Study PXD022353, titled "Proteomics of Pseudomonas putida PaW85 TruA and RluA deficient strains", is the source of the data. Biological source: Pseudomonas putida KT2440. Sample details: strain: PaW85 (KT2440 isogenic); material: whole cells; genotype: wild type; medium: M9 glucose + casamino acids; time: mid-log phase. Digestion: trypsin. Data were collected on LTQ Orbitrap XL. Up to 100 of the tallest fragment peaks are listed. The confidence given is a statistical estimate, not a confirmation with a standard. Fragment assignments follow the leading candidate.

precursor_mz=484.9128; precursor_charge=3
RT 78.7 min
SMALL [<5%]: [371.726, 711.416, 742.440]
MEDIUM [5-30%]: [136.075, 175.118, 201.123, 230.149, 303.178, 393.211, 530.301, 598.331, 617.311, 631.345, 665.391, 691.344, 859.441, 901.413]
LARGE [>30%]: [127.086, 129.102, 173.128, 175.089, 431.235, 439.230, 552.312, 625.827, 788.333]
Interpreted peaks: [(439.230, "y3"), (625.827, "y10²⁺"), (552.312, "y4"), (788.333, "b7"), (175.089, "a2"), (175.118, "y1"), (901.413, "b8"), (665.391, "y5"), (136.075, "imm. Y"), (691.344, "y11²⁺"), (617.311, "y10-NH3²⁺")]
Candidate: AMERDGQLIYTR
Certainty: near certain
Modified residues: none
Formula: C61H101N19O20S
Error: -1.7 ppm
Backbone bonds with an ion: 6 of 11
Source protein: Ribonuclease R (rnr, Q88DE6)
Organism: Pseudomonas putida
Neutral mass: 1451.717 Da
Stretches of unproven order: E3-Q7, Y10-T11